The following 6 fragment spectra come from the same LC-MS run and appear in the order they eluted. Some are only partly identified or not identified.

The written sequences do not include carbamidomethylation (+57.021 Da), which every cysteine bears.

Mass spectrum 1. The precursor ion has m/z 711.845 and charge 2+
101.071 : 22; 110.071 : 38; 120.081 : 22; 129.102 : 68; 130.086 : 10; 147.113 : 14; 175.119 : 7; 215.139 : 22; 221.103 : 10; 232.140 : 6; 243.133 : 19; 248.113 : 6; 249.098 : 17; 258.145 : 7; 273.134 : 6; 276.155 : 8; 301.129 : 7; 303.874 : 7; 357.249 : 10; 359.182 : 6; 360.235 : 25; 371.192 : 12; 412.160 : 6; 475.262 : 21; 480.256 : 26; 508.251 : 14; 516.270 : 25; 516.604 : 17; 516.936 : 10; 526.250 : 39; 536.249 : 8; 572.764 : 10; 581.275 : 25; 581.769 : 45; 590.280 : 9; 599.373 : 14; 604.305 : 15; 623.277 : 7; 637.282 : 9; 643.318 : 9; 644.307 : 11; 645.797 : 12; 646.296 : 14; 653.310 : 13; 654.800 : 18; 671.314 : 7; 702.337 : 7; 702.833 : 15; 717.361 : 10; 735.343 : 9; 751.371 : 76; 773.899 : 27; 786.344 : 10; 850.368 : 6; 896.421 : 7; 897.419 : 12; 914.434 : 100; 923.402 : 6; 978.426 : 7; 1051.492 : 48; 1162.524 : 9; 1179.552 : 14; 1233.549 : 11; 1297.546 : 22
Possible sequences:
- IEQHYFEDRGK isolated at M+1 [99%]
Calculated mass: 1420.6735 Da | Share of listed intensity explained: 73% | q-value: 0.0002
Assignments:
101.071 : 22 <imm. Q>; 110.071 : 38 <imm. H>; 120.081 : 22 <imm. F>; 129.102 : 68 <y1-H2O>; 130.086 : 10 <y1-NH3>; 147.113 : 14 <y1>; 175.119 : 7 <?>; 215.139 : 22 <a2>; 221.103 : 10 <?>; 232.140 : 6 <?>; 243.133 : 19 <b2>; 248.113 : 6 <?>; 249.098 : 17 <?>; 258.145 : 7 <?>; 273.134 : 6 <HY-CO internal>; 276.155 : 8 <?>; 301.129 : 7 <HY internal>; 303.874 : 7 <?>; 357.249 : 10 <?>; 359.182 : 6 <?>; 360.235 : 25 <y3>; 371.192 : 12 <b3>; 412.160 : 6 <?>; 475.262 : 21 <y4>; 480.256 : 26 <a4>; 508.251 : 14 <b4>; 516.270 : 25 <?>; 516.604 : 17 <?>; 516.936 : 10 <?>; 526.250 : 39 <y8++>; 536.249 : 8 <?>; 572.764 : 10 <?>; 581.275 : 25 <y9-H2O++>; 581.769 : 45 <y9-NH3++>; 590.280 : 9 <y9++>; 599.373 : 14 <?>; 604.305 : 15 <y5>; 623.277 : 7 <?>; 637.282 : 9 <?>; 643.318 : 9 <a5>; 644.307 : 11 <?>; 645.797 : 12 <y10-H2O++>; 646.296 : 14 <y10-H2O++ iso1>; 653.310 : 13 <b5-H2O>; 654.800 : 18 <y10++>; 671.314 : 7 <b5>; 702.337 : 7 <precursor-H2O++>; 702.833 : 15 <precursor-NH3++>; 717.361 : 10 <?>; 735.343 : 9 <?>; 751.371 : 76 <y6>; 773.899 : 27 <?>; 786.344 : 10 <?>; 850.368 : 6 <?>; 896.421 : 7 <y7-H2O>; 897.419 : 12 <y7-H2O iso1>; 914.434 : 100 <y7>; 923.402 : 6 <?>; 978.426 : 7 <?>; 1051.492 : 48 <y8>; 1162.524 : 9 <y9-NH3>; 1179.552 : 14 <y9>; 1233.549 : 11 <?>; 1297.546 : 22 <?>

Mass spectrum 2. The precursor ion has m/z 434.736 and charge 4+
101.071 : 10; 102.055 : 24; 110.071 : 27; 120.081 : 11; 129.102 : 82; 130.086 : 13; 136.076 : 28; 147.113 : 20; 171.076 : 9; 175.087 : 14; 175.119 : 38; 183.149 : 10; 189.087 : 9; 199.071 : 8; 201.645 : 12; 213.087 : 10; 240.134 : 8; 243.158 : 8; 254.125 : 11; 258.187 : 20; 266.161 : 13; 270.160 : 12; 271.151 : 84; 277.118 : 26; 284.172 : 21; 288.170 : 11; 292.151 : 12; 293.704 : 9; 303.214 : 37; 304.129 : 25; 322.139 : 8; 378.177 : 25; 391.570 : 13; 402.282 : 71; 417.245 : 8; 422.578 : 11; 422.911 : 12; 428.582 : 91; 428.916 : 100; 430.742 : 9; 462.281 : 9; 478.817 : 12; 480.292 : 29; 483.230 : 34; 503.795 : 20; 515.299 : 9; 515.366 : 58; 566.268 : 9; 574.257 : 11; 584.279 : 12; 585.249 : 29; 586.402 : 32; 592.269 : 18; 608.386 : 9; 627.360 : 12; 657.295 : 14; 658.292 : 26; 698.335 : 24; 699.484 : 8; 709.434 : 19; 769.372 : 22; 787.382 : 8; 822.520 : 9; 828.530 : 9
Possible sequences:
- RNPDTQW[Oxidation]ITKPVHK [75%]
Assignments:
101.071 : 10 <imm. Q>; 102.055 : 24 <?>; 110.071 : 27 <imm. H>; 120.081 : 11 <?>; 129.102 : 82 <y1-H2O>; 130.086 : 13 <y1-NH3>; 136.076 : 28 <?>; 147.113 : 20 <y1>; 171.076 : 9 <?>; 175.087 : 14 <?>; 175.119 : 38 <?>; 183.149 : 10 <?>; 189.087 : 9 <?>; 199.071 : 8 <?>; 201.645 : 12 <?>; 213.087 : 10 <?>; 240.134 : 8 <?>; 243.158 : 8 <a2>; 254.125 : 11 <b2-NH3>; 258.187 : 20 <?>; 266.161 : 13 <y2-H2O>; 270.160 : 12 <?>; 271.151 : 84 <b2>; 277.118 : 26 <?>; 284.172 : 21 <y2>; 288.170 : 11 <?>; 292.151 : 12 <?>; 293.704 : 9 <?>; 303.214 : 37 <?>; 304.129 : 25 <?>; 322.139 : 8 <?>; 378.177 : 25 <?>; 391.570 : 13 <?>; 402.282 : 71 <?>; 417.245 : 8 <?>; 422.578 : 11 <?>; 422.911 : 12 <?>; 428.582 : 91 <?>; 428.916 : 100 <?>; 430.742 : 9 <?>; 462.281 : 9 <y4-H2O>; 478.817 : 12 <?>; 480.292 : 29 <y4>; 483.230 : 34 <b4>; 503.795 : 20 <y8-H2O++>; 515.299 : 9 <?>; 515.366 : 58 <?>; 566.268 : 9 <b5-H2O>; 574.257 : 11 <?>; 584.279 : 12 <b5>; 585.249 : 29 <?>; 586.402 : 32 <?>; 592.269 : 18 <?>; 608.386 : 9 <y5>; 627.360 : 12 <?>; 657.295 : 14 <?>; 658.292 : 26 <?>; 698.335 : 24 <?>; 699.484 : 8 <?>; 709.434 : 19 <y6>; 769.372 : 22 <?>; 787.382 : 8 <?>; 822.520 : 9 <y7>; 828.530 : 9 <?>

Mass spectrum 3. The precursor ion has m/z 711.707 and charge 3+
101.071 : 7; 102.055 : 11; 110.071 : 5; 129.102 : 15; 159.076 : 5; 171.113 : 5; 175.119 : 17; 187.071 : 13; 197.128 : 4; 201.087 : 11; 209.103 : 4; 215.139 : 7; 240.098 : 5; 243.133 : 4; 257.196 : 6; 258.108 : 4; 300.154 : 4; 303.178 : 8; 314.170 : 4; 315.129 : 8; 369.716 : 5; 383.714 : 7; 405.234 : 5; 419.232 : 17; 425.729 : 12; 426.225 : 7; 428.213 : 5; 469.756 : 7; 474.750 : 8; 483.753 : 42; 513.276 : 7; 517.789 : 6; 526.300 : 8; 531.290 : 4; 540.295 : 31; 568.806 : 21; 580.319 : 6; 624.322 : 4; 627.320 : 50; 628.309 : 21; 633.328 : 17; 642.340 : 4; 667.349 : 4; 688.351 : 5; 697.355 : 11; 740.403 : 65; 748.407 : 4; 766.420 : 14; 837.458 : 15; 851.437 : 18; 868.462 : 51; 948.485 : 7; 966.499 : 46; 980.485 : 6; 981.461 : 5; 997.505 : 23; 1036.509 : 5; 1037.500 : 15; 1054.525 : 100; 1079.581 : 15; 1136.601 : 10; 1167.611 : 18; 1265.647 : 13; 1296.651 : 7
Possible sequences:
- KKHADSVAELGEQID[Dehydrated]NLQR [90%]
Calculated mass: 2132.0974 Da | Share of listed intensity explained: 93%
Assignments:
101.071 : 7 <imm. Q>; 102.055 : 11 <imm. E>; 110.071 : 5 <imm. H>; 129.102 : 15 <b2++>; 159.076 : 5 <AD-CO internal>; 171.113 : 5 <VA internal>; 175.119 : 17 <y1>; 187.071 : 13 <AD internal>; 197.128 : 4 <?>; 201.087 : 11 <AE internal>; 209.103 : 4 <HA internal>; 215.139 : 7 <EL-CO internal>; 240.098 : 5 <EQ-H2O internal>; 243.133 : 4 <EL internal>; 257.196 : 6 <b2>; 258.108 : 4 <EQ internal>; 300.154 : 4 <VAE internal>; 303.178 : 8 <y2>; 314.170 : 4 <AEL internal>; 315.129 : 8 <GEQ internal>; 369.716 : 5 <?>; 383.714 : 7 <b7++>; 405.234 : 5 <?>; 419.232 : 17 <b8++>; 425.729 : 12 <y7-H2O++>; 426.225 : 7 <y7-NH3++>; 428.213 : 5 <LGEQ internal>; 469.756 : 7 <?>; 474.750 : 8 <b9-H2O++>; 483.753 : 42 <b9++>; 513.276 : 7 <y4-NH3>; 517.789 : 6 <?>; 526.300 : 8 <?>; 531.290 : 4 <b10-H2O++>; 540.295 : 31 <b10++>; 568.806 : 21 <b11++>; 580.319 : 6 <b5>; 624.322 : 4 <b12-H2O++>; 627.320 : 50 <y5>; 628.309 : 21 <?>; 633.328 : 17 <b12++>; 642.340 : 4 <?>; 667.349 : 4 <b6>; 688.351 : 5 <b13-H2O++>; 697.355 : 11 <b13++>; 740.403 : 65 <y6>; 748.407 : 4 <b7-H2O>; 766.420 : 14 <b7>; 837.458 : 15 <b8>; 851.437 : 18 <y7-NH3>; 868.462 : 51 <y7>; 948.485 : 7 <b9-H2O>; 966.499 : 46 <b9>; 980.485 : 6 <y8-NH3>; 981.461 : 5 <?>; 997.505 : 23 <y8>; 1036.509 : 5 <y9-H2O>; 1037.500 : 15 <y9-NH3>; 1054.525 : 100 <y9>; 1079.581 : 15 <b10>; 1136.601 : 10 <b11>; 1167.611 : 18 <y10>; 1265.647 : 13 <b12>; 1296.651 : 7 <y11>

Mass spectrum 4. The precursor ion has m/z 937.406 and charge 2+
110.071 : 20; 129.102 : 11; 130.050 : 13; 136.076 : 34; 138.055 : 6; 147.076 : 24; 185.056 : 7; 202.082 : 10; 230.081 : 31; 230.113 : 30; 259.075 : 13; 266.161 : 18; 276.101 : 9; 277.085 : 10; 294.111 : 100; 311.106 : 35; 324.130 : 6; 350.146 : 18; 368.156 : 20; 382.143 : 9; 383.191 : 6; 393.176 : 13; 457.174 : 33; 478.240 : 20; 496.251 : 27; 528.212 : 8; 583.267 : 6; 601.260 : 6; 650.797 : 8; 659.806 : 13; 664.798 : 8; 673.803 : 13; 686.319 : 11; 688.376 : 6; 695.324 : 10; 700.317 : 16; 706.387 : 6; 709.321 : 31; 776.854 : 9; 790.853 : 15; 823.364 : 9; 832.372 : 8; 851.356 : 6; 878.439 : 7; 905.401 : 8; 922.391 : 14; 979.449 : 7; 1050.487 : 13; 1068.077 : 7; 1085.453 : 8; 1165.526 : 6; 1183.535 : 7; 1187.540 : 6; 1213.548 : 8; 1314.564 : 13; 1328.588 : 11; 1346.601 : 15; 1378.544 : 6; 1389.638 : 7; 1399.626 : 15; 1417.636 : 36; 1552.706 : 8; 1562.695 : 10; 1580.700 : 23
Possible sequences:
- ETHKPLGDW[Dioxidation]SYAYM[Oxidation]Q [85%]
Calculated mass: 1872.7989 Da | Share of listed intensity explained: 76% | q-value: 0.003
Assignments:
110.071 : 20 <imm. H>; 129.102 : 11 <?>; 130.050 : 13 <y1-NH3>; 136.076 : 34 <imm. Y>; 138.055 : 6 <?>; 147.076 : 24 <y1>; 185.056 : 7 <?>; 202.082 : 10 <?>; 230.081 : 31 <?>; 230.113 : 30 <y2-CH4SO>; 259.075 : 13 <?>; 266.161 : 18 <HK internal>; 276.101 : 9 <y2-H2O>; 277.085 : 10 <y2-NH3>; 294.111 : 100 <y2>; 311.106 : 35 <YM[Oxidation] internal>; 324.130 : 6 <?>; 350.146 : 18 <b3-H2O>; 368.156 : 20 <b3>; 382.143 : 9 <AYM[Oxidation] internal>; 383.191 : 6 <PLGD internal>; 393.176 : 13 <y3-CH4SO>; 457.174 : 33 <y3>; 478.240 : 20 <b4-H2O>; 496.251 : 27 <b4>; 528.212 : 8 <y4>; 583.267 : 6 <b10-H2O++>; 601.260 : 6 <PLGDW[Dioxidation] internal>; 650.797 : 8 <?>; 659.806 : 13 <?>; 664.798 : 8 <b11-H2O++>; 673.803 : 13 <b11++>; 686.319 : 11 <?>; 688.376 : 6 <b6-H2O>; 695.324 : 10 <?>; 700.317 : 16 <b12-H2O++>; 706.387 : 6 <b6>; 709.321 : 31 <b12++>; 776.854 : 9 <?>; 790.853 : 15 <b13++>; 823.364 : 9 <?>; 832.372 : 8 <?>; 851.356 : 6 <?>; 878.439 : 7 <b8>; 905.401 : 8 <precursor-CH4SO++>; 922.391 : 14 <?>; 979.449 : 7 <?>; 1050.487 : 13 <?>; 1068.077 : 7 <?>; 1085.453 : 8 <?>; 1165.526 : 6 <b10-H2O>; 1183.535 : 7 <b10>; 1187.540 : 6 <?>; 1213.548 : 8 <?>; 1314.564 : 13 <y11-CH4SO>; 1328.588 : 11 <b11-H2O>; 1346.601 : 15 <b11>; 1378.544 : 6 <?>; 1389.638 : 7 <a12>; 1399.626 : 15 <b12-H2O>; 1417.636 : 36 <b12>; 1552.706 : 8 <a13>; 1562.695 : 10 <b13-H2O>; 1580.700 : 23 <b13>

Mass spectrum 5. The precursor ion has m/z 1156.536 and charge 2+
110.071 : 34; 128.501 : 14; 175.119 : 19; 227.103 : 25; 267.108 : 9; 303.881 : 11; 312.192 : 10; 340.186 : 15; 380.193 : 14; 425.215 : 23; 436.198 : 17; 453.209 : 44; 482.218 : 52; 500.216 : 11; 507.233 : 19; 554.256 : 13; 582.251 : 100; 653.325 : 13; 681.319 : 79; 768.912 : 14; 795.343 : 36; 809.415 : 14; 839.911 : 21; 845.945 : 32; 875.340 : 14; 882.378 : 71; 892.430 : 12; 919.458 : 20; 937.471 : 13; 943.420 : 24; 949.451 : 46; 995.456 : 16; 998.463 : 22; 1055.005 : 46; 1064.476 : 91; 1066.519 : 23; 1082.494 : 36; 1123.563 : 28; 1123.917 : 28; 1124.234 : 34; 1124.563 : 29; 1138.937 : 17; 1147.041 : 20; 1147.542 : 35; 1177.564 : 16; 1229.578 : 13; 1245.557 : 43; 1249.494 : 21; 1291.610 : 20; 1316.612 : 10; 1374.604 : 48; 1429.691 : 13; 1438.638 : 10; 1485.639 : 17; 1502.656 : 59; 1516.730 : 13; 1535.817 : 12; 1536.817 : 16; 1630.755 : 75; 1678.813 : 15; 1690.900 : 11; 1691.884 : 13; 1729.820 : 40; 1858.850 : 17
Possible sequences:
- SDLHEVKQEYSISPTDFCR isolated at M+1 [99%]
Calculated mass: 2310.0587 Da | Share of listed intensity explained: 68% | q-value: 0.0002
Assignments:
110.071 : 34 <imm. H>; 128.501 : 14 <?>; 175.119 : 19 <y1>; 227.103 : 25 <?>; 267.108 : 9 <HE internal>; 303.881 : 11 <?>; 312.192 : 10 <?>; 340.186 : 15 <?>; 380.193 : 14 <LHE internal>; 425.215 : 23 <a4>; 436.198 : 17 <?>; 453.209 : 44 <b4>; 482.218 : 52 <y3>; 500.216 : 11 <?>; 507.233 : 19 <?>; 554.256 : 13 <a5>; 582.251 : 100 <b5>; 653.325 : 13 <a6>; 681.319 : 79 <b6>; 768.912 : 14 <?>; 795.343 : 36 <y6>; 809.415 : 14 <b7>; 839.911 : 21 <?>; 845.945 : 32 <?>; 875.340 : 14 <?>; 882.378 : 71 <y7>; 892.430 : 12 <?>; 919.458 : 20 <b8-H2O>; 937.471 : 13 <b8>; 943.420 : 24 <?>; 949.451 : 46 <?>; 995.456 : 16 <y8>; 998.463 : 22 <y16++>; 1055.005 : 46 <y17++>; 1064.476 : 91 <y9-H2O>; 1066.519 : 23 <b9>; 1082.494 : 36 <y9>; 1123.563 : 28 <?>; 1123.917 : 28 <?>; 1124.234 : 34 <?>; 1124.563 : 29 <?>; 1138.937 : 17 <?>; 1147.041 : 20 <precursor-H2O++>; 1147.542 : 35 <precursor-H2O++ iso1>; 1177.564 : 16 <?>; 1229.578 : 13 <b10>; 1245.557 : 43 <y10>; 1249.494 : 21 <?>; 1291.610 : 20 <?>; 1316.612 : 10 <b11>; 1374.604 : 48 <y11>; 1429.691 : 13 <b12>; 1438.638 : 10 <?>; 1485.639 : 17 <y12-NH3>; 1502.656 : 59 <y12>; 1516.730 : 13 <b13>; 1535.817 : 12 <?>; 1536.817 : 16 <?>; 1630.755 : 75 <y13>; 1678.813 : 15 <?>; 1690.900 : 11 <?>; 1691.884 : 13 <?>; 1729.820 : 40 <y14>; 1858.850 : 17 <y15>

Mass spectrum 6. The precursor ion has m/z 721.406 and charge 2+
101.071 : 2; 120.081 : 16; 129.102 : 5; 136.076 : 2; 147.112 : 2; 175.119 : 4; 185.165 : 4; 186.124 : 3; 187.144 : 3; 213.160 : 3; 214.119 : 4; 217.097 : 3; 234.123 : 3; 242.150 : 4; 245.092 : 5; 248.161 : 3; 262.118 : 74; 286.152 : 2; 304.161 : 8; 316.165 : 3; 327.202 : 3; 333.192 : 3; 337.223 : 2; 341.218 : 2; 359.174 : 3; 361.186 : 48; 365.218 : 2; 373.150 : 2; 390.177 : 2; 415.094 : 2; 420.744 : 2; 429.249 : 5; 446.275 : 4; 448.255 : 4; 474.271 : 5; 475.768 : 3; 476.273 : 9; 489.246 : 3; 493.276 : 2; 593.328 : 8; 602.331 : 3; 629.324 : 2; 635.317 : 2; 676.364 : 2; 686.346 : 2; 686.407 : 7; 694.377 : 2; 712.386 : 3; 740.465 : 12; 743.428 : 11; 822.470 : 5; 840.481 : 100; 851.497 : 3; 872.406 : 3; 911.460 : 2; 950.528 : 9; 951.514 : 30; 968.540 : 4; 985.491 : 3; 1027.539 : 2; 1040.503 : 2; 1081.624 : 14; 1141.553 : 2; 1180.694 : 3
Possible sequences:
- FNVIQPGPIK[Succinyl]TK [90%]
Calculated mass: 1440.7977 Da | Share of listed intensity explained: 82%
Assignments:
101.071 : 2 <imm. Q>; 120.081 : 16 <imm. F>; 129.102 : 5 <y1-H2O>; 136.076 : 2 <?>; 147.112 : 2 <y1>; 175.119 : 4 <?>; 185.165 : 4 <VI-CO internal>; 186.124 : 3 <NV-CO internal>; 187.144 : 3 <?>; 213.160 : 3 <VI internal>; 214.119 : 4 <NV internal>; 217.097 : 3 <?>; 234.123 : 3 <a2>; 242.150 : 4 <IQ internal>; 245.092 : 5 <b2-NH3>; 248.161 : 3 <y2>; 262.118 : 74 <b2>; 286.152 : 2 <?>; 304.161 : 8 <?>; 316.165 : 3 <?>; 327.202 : 3 <NVI internal>; 333.192 : 3 <a3>; 337.223 : 2 <?>; 341.218 : 2 <VIQ internal>; 359.174 : 3 <?>; 361.186 : 48 <b3>; 365.218 : 2 <PGPI internal>; 373.150 : 2 <?>; 390.177 : 2 <?>; 415.094 : 2 <?>; 420.744 : 2 <y7++>; 429.249 : 5 <?>; 446.275 : 4 <a4>; 448.255 : 4 <?>; 474.271 : 5 <b4>; 475.768 : 3 <y8-H2O++>; 476.273 : 9 <y3>; 489.246 : 3 <?>; 493.276 : 2 <?>; 593.328 : 8 <PGPIK[Succinyl] internal>; 602.331 : 3 <b5>; 629.324 : 2 <?>; 635.317 : 2 <?>; 676.364 : 2 <?>; 686.346 : 2 <?>; 686.407 : 7 <y5>; 694.377 : 2 <PGPIK[Succinyl]T internal>; 712.386 : 3 <?>; 740.465 : 12 <?>; 743.428 : 11 <y6>; 822.470 : 5 <y7-H2O>; 840.481 : 100 <y7>; 851.497 : 3 <?>; 872.406 : 3 <?>; 911.460 : 2 <?>; 950.528 : 9 <y8-H2O>; 951.514 : 30 <y8-NH3>; 968.540 : 4 <y8>; 985.491 : 3 <?>; 1027.539 : 2 <?>; 1040.503 : 2 <?>; 1081.624 : 14 <y9>; 1141.553 : 2 <?>; 1180.694 : 3 <y10>

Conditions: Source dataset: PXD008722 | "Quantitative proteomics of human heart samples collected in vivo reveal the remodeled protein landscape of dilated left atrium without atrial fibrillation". organism=Homo sapiens. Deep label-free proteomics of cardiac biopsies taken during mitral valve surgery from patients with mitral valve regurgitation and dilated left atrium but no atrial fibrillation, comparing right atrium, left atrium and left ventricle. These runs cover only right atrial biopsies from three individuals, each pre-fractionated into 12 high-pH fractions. The sample: material: right atrium biopsy; clinical group: mitral valve regurgitation; fraction: 8. The proteins underwent trypsin digestion. Instrument used: Q Exactive. Fragmentation used: HCD.